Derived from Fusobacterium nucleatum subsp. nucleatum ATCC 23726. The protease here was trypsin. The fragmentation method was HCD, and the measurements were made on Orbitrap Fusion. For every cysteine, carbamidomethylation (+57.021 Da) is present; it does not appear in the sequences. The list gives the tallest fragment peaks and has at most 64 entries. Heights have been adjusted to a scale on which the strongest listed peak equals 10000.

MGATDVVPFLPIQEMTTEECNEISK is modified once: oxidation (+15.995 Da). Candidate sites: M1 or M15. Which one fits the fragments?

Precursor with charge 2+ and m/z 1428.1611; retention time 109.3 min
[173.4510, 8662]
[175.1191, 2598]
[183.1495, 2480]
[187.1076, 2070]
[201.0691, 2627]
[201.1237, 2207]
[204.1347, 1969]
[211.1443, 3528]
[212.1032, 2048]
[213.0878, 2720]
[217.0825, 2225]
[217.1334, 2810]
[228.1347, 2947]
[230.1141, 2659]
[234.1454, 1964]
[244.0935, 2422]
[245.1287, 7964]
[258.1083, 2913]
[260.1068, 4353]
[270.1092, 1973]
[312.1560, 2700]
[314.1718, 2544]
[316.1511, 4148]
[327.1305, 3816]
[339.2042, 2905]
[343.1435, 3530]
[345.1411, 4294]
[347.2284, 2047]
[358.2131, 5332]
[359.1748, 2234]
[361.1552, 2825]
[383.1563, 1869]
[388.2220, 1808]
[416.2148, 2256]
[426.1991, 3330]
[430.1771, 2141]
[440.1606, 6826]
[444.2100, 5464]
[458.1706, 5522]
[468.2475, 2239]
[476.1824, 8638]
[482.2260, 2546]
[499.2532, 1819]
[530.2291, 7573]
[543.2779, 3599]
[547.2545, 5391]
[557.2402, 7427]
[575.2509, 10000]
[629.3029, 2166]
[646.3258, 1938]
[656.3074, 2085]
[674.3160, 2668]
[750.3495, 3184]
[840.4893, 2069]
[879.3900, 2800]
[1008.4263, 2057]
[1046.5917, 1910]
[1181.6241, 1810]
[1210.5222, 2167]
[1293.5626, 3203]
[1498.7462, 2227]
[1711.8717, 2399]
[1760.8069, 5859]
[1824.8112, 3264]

Compatible with b3 at 260.1068, b5 at 476.1824 and b6 at 575.2509: M15. Not compatible: M1. The modified site is M15, giving MGATDVVPFLPIQEM(ox)TTEECNEISK.

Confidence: secure, 99%
Fragment annotation: 575.2509 b6; 476.1824 b5; 557.2402 b6-H2O; 1760.8069 y15-CH4SO; 458.1706 b5-H2O; 444.2100 int(NEIS); 547.2545 a6; 358.2131 int(PFL); 260.1068 b3; 345.1411 int(GATD); 316.1511 int(TDV); 343.1435 b4-H2O; 1824.8112 y15; 1293.5626 y11-CH4SO; 750.3495 y6; 339.2042 int(PIQ); 361.1552 b4; 879.3900 y7; 674.3160 b7; 230.1141 int(GAT); 314.1718 int(DVV); 468.2475 int(PIQE); 1498.7462 b14; 1210.5222 y10; 656.3074 b7-H2O; 1008.4263 y8; 212.1032 int(GAT-H2O); 347.2284 y3; 234.1454 y2; 646.3258 a7